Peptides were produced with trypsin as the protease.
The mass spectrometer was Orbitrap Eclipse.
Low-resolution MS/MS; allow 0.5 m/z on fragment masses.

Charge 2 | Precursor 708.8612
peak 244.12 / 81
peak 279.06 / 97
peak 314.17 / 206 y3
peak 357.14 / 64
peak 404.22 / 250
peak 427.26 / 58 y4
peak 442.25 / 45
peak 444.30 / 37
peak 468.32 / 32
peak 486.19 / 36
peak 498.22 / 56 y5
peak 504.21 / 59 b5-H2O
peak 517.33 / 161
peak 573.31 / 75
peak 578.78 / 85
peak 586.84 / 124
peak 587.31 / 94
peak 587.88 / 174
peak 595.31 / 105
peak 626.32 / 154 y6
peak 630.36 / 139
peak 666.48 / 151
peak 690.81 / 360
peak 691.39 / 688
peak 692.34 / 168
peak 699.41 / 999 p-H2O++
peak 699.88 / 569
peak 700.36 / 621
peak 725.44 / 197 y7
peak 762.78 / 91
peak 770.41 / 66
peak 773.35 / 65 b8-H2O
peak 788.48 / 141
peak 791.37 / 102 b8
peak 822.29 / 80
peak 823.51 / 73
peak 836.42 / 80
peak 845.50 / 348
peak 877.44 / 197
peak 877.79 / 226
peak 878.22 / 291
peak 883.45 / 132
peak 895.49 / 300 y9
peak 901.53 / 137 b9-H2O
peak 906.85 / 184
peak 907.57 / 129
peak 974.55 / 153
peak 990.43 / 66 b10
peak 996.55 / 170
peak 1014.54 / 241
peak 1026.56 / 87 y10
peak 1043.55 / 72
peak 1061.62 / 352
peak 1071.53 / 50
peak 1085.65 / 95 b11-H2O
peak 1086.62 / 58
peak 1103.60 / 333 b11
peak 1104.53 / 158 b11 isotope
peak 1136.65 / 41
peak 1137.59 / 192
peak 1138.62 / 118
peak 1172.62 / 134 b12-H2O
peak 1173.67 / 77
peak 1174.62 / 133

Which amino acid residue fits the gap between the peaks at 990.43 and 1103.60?
A difference of 113.17 is observed; it matches leucine or isoleucine (L/I), residue mass 113.08.

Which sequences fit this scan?
STTTMGLVQALSAH [secure, 99%]

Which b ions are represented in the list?
b8, b10 and b11.

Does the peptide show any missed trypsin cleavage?
Missed cleavages: none.